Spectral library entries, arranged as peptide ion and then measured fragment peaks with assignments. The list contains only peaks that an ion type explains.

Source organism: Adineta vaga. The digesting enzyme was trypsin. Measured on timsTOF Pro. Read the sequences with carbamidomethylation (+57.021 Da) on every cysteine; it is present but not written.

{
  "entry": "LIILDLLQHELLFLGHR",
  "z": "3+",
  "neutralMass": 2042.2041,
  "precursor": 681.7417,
  "productMz": [909.527, 909.026, 795.937, 852.486, 738.425, 742.440, 984.563, 616.336, 855.522, 482.281, 629.353, 1121.615, 227.176, 561.313, 625.848, 342.205, 625.341, 568.371, 900.521, 369.199, 312.179, 395.169],
  "rel": [100.0, 75.0, 37.0, 36.7, 32.0, 25.4, 15.3, 14.7, 12.5, 9.9, 9.9, 9.7, 9.2, 8.2, 8.2, 7.6, 6.7, 6.3, 6.1, 4.7, 4.5, 4.2],
  "label": ["y15++ isotope", "y15++", "y13++", "y14++", "y12++", "y6", "y8", "y10-H2O++", "y7", "y4", "y5", "y9", "b2", "y9++", "y10++ isotope", "int(ILD)", "y10++", "b5", "y15-NH3++", "y3", "y2", "int(QHE)"]
}
Probability: 99%

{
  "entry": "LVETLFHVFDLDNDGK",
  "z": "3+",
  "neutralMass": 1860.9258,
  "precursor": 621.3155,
  "productMz": [825.395, 923.411, 761.376, 816.891, 874.930, 816.393, 760.871, 548.232, 776.337, 653.809, 433.205, 531.208, 580.276, 661.325, 643.303, 1142.503],
  "rel": [100.0, 65.4, 43.3, 41.5, 38.4, 36.8, 33.6, 20.9, 20.5, 20.0, 18.6, 10.7, 10.4, 9.2, 9.0, 8.4],
  "label": ["y14++", "y8", "y13++ isotope", "y14-NH3++", "y15++", "y14-H2O++", "y13++", "y5", "y7", "y11++", "y4", "y5-NH3", "y10++", "y6", "y6-H2O", "y10-NH3"]
}
Probability: 99%